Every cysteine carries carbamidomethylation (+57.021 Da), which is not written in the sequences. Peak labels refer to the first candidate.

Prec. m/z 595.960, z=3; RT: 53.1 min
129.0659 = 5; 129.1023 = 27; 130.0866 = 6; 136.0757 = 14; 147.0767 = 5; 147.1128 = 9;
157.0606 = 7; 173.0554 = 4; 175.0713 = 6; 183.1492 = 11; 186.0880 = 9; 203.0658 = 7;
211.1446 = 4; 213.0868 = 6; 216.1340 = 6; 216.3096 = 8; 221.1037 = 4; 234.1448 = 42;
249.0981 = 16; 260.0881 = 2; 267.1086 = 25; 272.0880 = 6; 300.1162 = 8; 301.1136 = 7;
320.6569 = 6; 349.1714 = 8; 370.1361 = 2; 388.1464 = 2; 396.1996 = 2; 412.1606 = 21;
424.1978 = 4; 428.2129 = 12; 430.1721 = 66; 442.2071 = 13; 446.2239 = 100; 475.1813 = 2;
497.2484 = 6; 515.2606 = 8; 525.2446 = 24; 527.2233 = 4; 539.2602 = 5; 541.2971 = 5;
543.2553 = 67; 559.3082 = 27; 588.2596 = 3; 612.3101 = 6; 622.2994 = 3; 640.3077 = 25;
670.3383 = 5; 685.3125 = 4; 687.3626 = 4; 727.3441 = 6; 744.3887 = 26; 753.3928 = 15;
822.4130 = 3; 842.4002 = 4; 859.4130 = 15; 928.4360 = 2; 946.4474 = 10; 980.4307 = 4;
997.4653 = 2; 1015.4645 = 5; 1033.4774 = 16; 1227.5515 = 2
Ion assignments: 129.1023 (y1-H2O), 130.0866 (y1-NH3), 136.0757 (immonium Y), 147.0767 (int SS-CO), 147.1128 (y1), 157.0606 (int SS-H2O), 173.0554 (int DG), 175.0713 (int SS), 183.1492 (int LP-CO), 186.0880 (int GQ), 203.0658 (int SD), 211.1446 (int LP), 213.0868 (int PD), 216.1340 (y2-H2O), 234.1448 (y2), 249.0981 (b2-H2O), 260.0881 (int SDG), 267.1086 (b2), 300.1162 (int PDS), 301.1136 (int DGQ), 320.6569 (b5 2+), 349.1714 (y3), 388.1464 (int SDGQ), 412.1606 (b3-H2O), 428.2129 (y4-H2O), 430.1721 (b3), 446.2239 (y4), 515.2606 (a4), 525.2446 (b4-H2O), 541.2971 (y5-H2O), 543.2553 (b4), 559.3082 (y5), 612.3101 (a5), 622.2994 (b5-H2O), 640.3077 (b5), 670.3383 (y6-NH3), 687.3626 (y6), 744.3887 (y7), 753.3928 (b6), 822.4130 (b7-H2O), 859.4130 (y8), 928.4360 (y9-H2O), 946.4474 (y9), 1015.4645 (y10-H2O), 1033.4774 (y10), 1227.5515 (b11)
Match: EHYLPISSDGQLPDSK
Posterior probability: 0.99
Formula: C78H120N20O28
Matched intensity: 89%
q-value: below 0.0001
Protein: Glycine--tRNA ligase beta subunit (glyS, Q8CWY5)
Position in protein: 431-446
Precursor neutral mass: 1784.858 Da

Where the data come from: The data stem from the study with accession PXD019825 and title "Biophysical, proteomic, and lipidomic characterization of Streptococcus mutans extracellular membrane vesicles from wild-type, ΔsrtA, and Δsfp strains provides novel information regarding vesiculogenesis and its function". Sample organism: Streptococcus mutans serotype C. Sample details: material: cytoplasmic membrane; medium: Terleckyj defined medium; genotype: srtA deletion. Digestion of the proteins employed trypsin. The measurements were made on Q Exactive HF.